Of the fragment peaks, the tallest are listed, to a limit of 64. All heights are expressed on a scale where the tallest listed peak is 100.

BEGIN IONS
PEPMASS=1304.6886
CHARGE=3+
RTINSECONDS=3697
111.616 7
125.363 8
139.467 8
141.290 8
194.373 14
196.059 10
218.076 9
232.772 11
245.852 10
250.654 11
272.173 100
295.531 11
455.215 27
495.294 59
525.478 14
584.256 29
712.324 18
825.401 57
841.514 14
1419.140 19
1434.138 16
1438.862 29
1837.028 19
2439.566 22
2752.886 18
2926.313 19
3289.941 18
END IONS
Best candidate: (pyro)-QETIEQLLSNMFEGEQSQSVIVSGIQVLLTLLEPR, probability 60%; alternatively something else, probability 40%
Peaks accounted for: y_2 = 272.17; b_4 = 455.22; b_5 = 584.26; b_6 = 712.32; b_7 = 825.40; y_7 = 841.51; y_13 = 1438.86

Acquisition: In terms of species, the sample is from Homo sapiens. Protein digestion was performed with trypsin. Note that fragmentation was by HCD.